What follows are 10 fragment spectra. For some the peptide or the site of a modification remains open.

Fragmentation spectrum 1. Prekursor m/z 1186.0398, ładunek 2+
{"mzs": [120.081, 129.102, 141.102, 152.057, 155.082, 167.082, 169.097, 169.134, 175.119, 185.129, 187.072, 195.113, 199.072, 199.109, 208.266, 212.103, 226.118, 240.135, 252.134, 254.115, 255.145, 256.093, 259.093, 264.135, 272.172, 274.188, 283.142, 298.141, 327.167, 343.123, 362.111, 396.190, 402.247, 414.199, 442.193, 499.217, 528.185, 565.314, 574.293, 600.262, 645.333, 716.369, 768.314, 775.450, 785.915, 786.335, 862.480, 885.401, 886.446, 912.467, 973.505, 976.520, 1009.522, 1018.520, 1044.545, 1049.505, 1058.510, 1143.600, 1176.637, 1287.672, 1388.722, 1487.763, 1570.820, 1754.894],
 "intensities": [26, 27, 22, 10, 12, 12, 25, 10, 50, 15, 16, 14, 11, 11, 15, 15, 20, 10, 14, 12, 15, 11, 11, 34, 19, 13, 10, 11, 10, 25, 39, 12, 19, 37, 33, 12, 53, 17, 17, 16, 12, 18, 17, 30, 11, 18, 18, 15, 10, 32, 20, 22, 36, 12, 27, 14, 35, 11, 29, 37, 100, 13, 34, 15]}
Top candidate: S[Phospho]GESVGTGEVPDSLNSPIYQVR, 50% / SGES[Phospho]VGTGEVPDSLNSPIYQVR, 35% / SGESVGT[Phospho]GEVPDSLNSPIYQVR, 10%
The fragments leave the site open.
What each peak is (best match):
175.119  y1
274.188  y2
402.247  y3
565.314  y4
775.450  y6
862.480  y7
976.520  y8
1176.637  y10
1388.722  y12
1009.522  y19^2+
256.093  b3-98
343.123  b4-98
442.193  b5-98
499.217  b6-98
600.262  b7-98
786.335  b9-98
885.401  b10-98

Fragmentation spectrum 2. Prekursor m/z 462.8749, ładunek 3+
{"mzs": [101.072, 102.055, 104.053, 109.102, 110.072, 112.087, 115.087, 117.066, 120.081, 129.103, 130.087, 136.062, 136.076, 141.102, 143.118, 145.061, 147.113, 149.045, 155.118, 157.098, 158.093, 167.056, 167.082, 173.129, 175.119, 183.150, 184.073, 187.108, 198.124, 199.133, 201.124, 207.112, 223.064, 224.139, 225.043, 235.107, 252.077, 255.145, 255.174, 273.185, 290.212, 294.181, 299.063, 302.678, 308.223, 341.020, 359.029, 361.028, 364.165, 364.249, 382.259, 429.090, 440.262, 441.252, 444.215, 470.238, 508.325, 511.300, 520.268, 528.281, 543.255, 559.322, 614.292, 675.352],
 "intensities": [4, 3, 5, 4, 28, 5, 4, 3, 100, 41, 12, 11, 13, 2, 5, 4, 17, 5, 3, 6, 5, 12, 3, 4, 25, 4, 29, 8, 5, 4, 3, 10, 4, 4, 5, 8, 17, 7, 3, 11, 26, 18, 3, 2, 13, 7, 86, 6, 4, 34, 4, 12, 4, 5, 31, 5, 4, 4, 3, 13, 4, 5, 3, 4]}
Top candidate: SGSKS[Phospho]GGAFSFFK, 55% / SGS[Phospho]KSGGAFSFFK, 40%
The fragments leave the site open.
What each peak is (best match):
147.113  y1
294.181  y2
441.252  y3
528.281  y4
675.352  y5
145.061  b2
129.103  y1-18
130.087  y1-17
543.255  b7-98
614.292  b8-98
117.066  a2
120.081  Imm-F

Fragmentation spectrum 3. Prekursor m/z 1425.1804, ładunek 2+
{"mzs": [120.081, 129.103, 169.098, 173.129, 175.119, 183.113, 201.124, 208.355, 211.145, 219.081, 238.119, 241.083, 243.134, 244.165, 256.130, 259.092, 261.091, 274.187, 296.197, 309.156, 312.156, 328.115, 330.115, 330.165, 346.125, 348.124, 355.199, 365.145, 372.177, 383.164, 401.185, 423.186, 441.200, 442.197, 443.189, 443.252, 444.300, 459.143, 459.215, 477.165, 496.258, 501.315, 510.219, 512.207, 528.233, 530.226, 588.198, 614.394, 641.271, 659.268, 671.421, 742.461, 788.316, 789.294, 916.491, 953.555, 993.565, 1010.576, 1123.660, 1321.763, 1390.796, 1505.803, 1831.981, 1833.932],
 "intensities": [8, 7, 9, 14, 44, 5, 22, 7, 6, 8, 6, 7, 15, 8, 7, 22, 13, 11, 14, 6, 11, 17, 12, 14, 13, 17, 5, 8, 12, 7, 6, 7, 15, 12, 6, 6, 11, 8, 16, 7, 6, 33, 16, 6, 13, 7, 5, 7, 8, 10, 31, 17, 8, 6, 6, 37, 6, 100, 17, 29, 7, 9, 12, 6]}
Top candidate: not identified

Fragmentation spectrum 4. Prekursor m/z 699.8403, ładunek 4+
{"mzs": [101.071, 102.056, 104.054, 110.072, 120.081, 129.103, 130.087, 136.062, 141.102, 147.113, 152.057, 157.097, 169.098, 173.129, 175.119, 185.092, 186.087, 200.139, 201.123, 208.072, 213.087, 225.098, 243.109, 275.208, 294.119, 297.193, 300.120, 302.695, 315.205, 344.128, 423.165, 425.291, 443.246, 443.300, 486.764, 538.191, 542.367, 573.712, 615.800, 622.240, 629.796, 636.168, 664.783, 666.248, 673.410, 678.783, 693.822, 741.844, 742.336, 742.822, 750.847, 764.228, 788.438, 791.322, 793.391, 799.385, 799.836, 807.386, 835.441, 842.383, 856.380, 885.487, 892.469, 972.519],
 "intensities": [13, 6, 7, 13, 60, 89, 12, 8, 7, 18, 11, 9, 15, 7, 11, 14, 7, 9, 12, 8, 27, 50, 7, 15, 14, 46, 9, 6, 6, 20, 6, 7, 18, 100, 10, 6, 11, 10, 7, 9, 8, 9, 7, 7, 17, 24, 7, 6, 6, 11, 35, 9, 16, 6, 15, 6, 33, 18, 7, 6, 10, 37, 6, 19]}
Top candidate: SHS[Phospho]EDQPREPIQGGLLSPDMVPAKK, 98%
Mods: phosphorylation on S3; Calculated mass: 2795.3313 Da; Error: +0.3 ppm; Cleavages seen: 17 of 24
What each peak is:
147.113  y1
275.208  y2
443.300  y4
542.367  y5
673.410  y6
788.438  y7
885.487  y8
443.246  y8^2+
972.519  y9
486.764  y9^2+
225.098  b2
636.168  b5
764.228  b6
573.712  b9^2+
622.240  b10^2+
678.783  b11^2+
742.822  b12^2+
799.836  b14^2+
856.380  b15^2+
129.103  y1-18
130.087  y1-17
425.291  y4-18
294.119  b3-98
423.165  b4-98
538.191  b5-98
666.248  b6-98
629.796  b11-98^2+
693.822  b12-98^2+
750.847  b14-98^2+
791.322  b14-17^2+
807.386  b15-98^2+
141.102  internal PA-28
157.097  internal SP-28
169.098  internal PA
173.129  internal LS-28
185.092  internal SP
186.087  internal QG
200.139  internal AK
201.123  internal LS
213.087  internal PD
243.109  internal QGG
297.193  internal PAK
300.120  internal SPD
344.128  internal PDM
101.071  Imm-Q
102.056  Imm-E
104.054  Imm-M
110.072  Imm-H

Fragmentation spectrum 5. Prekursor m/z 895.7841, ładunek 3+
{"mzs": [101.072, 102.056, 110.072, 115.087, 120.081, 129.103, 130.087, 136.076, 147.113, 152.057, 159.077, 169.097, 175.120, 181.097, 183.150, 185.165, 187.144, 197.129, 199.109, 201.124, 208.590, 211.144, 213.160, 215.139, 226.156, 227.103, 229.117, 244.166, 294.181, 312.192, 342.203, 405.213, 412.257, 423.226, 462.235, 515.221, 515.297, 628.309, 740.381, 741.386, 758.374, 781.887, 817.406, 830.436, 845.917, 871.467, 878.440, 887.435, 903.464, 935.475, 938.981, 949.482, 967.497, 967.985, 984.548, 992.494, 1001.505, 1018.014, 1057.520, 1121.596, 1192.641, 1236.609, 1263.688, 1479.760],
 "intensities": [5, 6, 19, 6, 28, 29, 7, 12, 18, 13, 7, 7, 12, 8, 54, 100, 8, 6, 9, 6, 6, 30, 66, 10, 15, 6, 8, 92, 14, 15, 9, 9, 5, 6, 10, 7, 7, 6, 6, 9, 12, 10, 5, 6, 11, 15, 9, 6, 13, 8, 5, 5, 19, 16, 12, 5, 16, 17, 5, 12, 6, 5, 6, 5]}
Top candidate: no reliable match

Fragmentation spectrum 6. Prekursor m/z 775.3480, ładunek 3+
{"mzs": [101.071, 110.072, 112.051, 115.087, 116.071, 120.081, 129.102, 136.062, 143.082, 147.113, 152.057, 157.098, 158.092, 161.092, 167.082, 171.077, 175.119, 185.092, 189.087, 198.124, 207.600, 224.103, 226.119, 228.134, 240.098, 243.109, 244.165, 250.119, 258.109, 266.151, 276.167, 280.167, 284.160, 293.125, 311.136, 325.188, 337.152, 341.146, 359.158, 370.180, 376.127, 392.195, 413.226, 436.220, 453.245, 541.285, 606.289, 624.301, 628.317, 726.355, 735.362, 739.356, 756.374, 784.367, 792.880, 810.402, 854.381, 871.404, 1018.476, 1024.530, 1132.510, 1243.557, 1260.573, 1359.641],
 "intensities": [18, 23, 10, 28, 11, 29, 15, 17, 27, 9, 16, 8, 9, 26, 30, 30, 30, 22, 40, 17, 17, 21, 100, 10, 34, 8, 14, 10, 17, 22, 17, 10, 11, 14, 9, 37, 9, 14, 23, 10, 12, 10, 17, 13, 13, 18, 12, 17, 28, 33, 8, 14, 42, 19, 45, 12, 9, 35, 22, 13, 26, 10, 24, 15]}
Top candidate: TSST[Phospho]PSVPQVQNFDQSGAHTR, 40% / TSS[Phospho]TPSVPQVQNFDQSGAHTR, 25% / TSSTPS[Phospho]VPQVQNFDQSGAHTR, 20% / TS[Phospho]STPSVPQVQNFDQSGAHTR, 10%
The fragments leave the site open.
What each peak is (best match):
175.119  y1
276.167  y2
413.226  y3
541.285  y5
628.317  y6
756.374  y7
871.404  y8
1018.476  y9
1132.510  y10
1260.573  y11
1359.641  y12
792.880  y14^2+
189.087  b2
158.092  y1-17
370.180  y7-17^2+
854.381  y8-17
1243.557  y11-17
784.367  y14-17^2+
171.077  b2-18
258.109  b3-18
359.158  b4-98
739.356  b8-98
161.092  a2
157.098  internal PS-28
167.082  internal PS-18
185.092  internal PS
198.124  internal PQ-28
226.119  internal PQ
228.134  internal QV
243.109  internal QN
266.151  internal PSV-18
284.160  internal PSV
325.188  internal VPQ
453.245  internal PQVQ
101.071  Imm-Q
110.072  Imm-H
120.081  Imm-F

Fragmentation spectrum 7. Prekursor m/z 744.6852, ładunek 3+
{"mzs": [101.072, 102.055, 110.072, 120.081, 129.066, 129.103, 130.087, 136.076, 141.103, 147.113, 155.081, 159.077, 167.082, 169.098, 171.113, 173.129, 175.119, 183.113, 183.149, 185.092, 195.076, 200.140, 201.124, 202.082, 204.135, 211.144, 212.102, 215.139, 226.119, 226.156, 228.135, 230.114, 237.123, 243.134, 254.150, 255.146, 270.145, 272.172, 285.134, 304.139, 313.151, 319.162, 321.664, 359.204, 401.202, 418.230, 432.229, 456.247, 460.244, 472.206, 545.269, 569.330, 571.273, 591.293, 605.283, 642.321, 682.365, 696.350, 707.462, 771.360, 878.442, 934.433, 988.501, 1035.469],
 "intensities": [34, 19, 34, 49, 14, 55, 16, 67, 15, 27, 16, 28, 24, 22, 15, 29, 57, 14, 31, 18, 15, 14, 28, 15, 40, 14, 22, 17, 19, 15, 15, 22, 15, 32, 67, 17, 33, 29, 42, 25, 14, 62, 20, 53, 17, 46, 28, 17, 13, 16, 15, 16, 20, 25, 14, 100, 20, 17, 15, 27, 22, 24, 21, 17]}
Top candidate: SS[Phospho]IVSITTVTQTYEPADSPR, 30% / S[Phospho]SIVSITTVTQTYEPADSPR, 25% / SSIVS[Phospho]ITTVTQTYEPADSPR, 25% / SSIVSITTVT[Phospho]QTYEPADSPR, 10%
The fragments leave the site open.
What each peak is (best match):
175.119  y1
272.172  y2
359.204  y3
545.269  y5
642.321  y6
321.664  y6^2+
771.360  y7
934.433  y8
1035.469  y9
255.146  y2-17
313.151  y6-17^2+
270.145  b3-98
456.247  b5-98
569.330  b6-98
101.072  Imm-Q
102.055  Imm-E
136.076  Imm-Y

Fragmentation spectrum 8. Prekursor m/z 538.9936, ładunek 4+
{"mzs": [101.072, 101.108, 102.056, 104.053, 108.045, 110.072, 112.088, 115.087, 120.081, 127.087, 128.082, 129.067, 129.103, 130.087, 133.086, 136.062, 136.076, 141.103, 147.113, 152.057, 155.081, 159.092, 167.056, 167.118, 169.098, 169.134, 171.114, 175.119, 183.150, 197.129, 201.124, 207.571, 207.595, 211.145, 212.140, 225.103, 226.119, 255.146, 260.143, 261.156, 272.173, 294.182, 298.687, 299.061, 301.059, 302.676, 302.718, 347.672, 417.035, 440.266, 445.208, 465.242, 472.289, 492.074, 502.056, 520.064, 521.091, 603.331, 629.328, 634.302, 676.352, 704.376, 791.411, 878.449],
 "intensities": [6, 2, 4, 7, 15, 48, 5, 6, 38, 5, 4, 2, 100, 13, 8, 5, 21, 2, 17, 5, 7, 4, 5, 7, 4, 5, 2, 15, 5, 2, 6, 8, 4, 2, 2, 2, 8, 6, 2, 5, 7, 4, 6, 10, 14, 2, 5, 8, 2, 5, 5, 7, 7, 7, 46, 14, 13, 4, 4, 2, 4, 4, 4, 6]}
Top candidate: no peptide assigned

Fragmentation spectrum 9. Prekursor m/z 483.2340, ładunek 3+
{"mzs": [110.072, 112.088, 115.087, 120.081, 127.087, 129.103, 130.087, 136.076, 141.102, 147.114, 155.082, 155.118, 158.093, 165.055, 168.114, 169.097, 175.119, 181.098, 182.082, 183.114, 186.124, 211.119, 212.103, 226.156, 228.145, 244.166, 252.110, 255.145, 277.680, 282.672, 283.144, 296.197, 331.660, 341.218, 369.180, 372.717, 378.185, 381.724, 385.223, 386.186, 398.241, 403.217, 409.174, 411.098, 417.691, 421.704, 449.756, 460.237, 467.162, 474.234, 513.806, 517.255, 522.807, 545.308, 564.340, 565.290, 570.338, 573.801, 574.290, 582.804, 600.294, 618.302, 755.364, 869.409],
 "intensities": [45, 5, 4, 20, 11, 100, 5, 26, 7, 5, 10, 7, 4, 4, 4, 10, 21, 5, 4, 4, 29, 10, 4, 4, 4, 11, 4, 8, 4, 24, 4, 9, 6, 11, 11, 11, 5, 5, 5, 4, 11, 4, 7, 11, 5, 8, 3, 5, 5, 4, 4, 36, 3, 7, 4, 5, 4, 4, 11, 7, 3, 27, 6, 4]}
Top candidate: GKS[Phospho]LLNHTGGPMR, 99%
Mods: phosphorylation on S3; Calculated mass: 1446.6803 Da; Error: -0.1 ppm; Cleavages seen: 8 of 12
What each peak is:
175.119  y1
403.217  y3
460.237  y4
517.255  y5
618.302  y6
755.364  y7
378.185  y7^2+
869.409  y8
186.124  b2
158.093  y1-17
386.186  y3-17
600.294  y6-18
369.180  y7-18^2+
582.804  y11-98^2+
168.114  b2-18
169.097  b2-17
255.145  b3-98
212.103  internal GGP
341.218  internal LLN
110.072  Imm-H
112.088  Imm-R-17

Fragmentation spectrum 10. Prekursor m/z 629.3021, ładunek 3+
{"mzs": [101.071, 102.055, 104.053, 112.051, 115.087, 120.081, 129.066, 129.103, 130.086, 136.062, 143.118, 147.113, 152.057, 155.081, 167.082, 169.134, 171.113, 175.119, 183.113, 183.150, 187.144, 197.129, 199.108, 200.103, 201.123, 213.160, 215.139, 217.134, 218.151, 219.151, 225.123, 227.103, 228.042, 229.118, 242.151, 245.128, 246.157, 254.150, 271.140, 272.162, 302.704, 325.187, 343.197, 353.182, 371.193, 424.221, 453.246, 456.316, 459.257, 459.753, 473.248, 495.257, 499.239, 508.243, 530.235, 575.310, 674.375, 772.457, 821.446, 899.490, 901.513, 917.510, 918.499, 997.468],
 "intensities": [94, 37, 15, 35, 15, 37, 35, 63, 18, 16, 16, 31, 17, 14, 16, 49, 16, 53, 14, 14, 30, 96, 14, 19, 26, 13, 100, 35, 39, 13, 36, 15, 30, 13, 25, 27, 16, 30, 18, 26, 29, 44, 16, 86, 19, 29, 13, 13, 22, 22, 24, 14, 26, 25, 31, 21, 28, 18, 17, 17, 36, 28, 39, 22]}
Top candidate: none found

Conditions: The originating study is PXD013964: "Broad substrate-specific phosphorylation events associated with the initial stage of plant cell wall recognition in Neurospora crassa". The sample under study is from Neurospora crassa. The study asks how Neurospora crassa changes protein phosphorylation in the first minutes after sensing plant cell wall-related sugars. Sucrose-grown wild-type mycelium was starved briefly, then shifted for 2 min to D-galacturonic acid plus L-rhamnose, D-glucose, D-xylose, cellobiose or glucomannodextrins, or kept for 1 h without carbon, with 4 biological replicates. Global proteome and IMAC-enriched phosphoproteome were measured label-free. Instrument used: Q Exactive.